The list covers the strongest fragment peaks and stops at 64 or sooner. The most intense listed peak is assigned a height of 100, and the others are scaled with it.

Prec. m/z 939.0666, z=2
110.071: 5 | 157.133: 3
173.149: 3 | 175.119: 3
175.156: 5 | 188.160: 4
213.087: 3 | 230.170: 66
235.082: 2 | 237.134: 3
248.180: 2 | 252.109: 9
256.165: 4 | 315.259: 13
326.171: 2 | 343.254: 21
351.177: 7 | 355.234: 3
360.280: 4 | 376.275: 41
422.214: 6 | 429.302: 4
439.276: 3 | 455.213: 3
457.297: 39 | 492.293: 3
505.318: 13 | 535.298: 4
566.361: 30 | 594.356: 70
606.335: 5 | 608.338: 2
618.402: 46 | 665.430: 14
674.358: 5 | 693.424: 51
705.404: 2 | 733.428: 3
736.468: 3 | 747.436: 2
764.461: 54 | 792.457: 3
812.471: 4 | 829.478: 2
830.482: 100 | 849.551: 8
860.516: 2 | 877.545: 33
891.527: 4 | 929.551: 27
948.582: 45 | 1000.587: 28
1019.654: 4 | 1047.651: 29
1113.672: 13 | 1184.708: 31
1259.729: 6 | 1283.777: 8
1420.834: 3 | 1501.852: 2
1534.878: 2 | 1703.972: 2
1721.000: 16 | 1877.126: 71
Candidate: (tmt)-LNHVAIAVPDLEK(tmt) (99%)
Modifications: a TMT 6/10/11-plex tag on the N-terminus and a TMT 6/10/11-plex tag on K13
Elemental formula: C80[13C]8H147N19[15N]2O23
Precursor error: -0.1 ppm
Explained intensity: 93%
Species: Homo sapiens
Observed mass: 1876.119 Da
Order not fixed by the main ion series: none
Fragment annotation:
110.07	H immonium
213.09	internal PD
230.17	cleaved tag
237.13	internal HV
252.11	internal NH
256.17	internal AIA
315.26	a1
326.17	internal PDL
343.25	b1
351.18	internal NHV
355.23	internal VAIA
376.28	y1
422.21	internal NHVA
429.30	a2
439.28	b6++
455.21	internal PDLE
457.30	b2
505.32	y2
566.36	a3
594.36	b3
618.40	y3
665.43	a4
693.42	b4
733.43	y4
736.47	a5
747.44	b5-NH3
764.46	b5
812.47	y5-H2O
830.48	y5
849.55	a6
860.52	b6-NH3
877.55	b6
929.55	y6
948.58	b7
1000.59	y7
1019.65	a8
1047.65	b8
1113.67	y8
1184.71	y9
1259.73	b10
1283.78	y10
1420.83	y11
1501.85	b12
1534.88	y12
1877.13	prec

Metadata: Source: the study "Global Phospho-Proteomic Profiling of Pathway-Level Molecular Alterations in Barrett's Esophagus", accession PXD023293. The sample derives from Homo sapiens. Sample details: material: esophageal biopsy; multiplexed: Barrett's esophagus, paired adjacent normal and non-Barrett's control biopsies. Digested with trypsin. Measured on Q Exactive HF-X. Charge deconvolution was applied to those fragments whose charge was readable.